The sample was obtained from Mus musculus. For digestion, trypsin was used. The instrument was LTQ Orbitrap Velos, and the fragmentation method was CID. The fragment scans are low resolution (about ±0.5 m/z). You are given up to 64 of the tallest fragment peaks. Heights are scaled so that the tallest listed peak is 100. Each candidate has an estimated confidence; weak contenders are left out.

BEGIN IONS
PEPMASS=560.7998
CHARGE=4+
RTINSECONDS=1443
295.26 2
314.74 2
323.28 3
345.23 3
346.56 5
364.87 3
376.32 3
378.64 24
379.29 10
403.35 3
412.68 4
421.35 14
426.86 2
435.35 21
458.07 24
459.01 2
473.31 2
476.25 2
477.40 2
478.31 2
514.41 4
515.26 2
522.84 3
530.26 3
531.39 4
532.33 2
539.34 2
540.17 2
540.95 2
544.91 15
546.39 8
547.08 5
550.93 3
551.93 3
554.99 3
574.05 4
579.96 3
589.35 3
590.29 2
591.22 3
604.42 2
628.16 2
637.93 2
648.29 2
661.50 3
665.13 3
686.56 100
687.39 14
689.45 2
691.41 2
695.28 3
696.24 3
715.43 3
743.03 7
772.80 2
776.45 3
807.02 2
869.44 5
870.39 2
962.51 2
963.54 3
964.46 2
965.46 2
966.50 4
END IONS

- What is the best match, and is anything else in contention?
  (+229.16)-M(+15.99)HNQIPQITC(+125.05)DGK(+229.16)R, probability 0.98

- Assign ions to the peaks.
  378.64,b4 2+
435.35,b5 2+
458.07,y9 3+
589.35,y3
637.93,y8 2+
686.56,y9 2+
743.03,y10 2+
807.02,y11 2+
869.44,b5
870.39,b5 M+1
966.50,b6

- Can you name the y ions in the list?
  y3, y8, y9, y10 and y11.

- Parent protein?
  ATP-dependent RNA helicase DDX1 (Ddx1, Q91VR5), residues 387 to 400.

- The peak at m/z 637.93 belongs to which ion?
  The ion observed at m/z 637.93 is y8 2+. It represents the last 8 residues (QITCDGKR), charge 2+.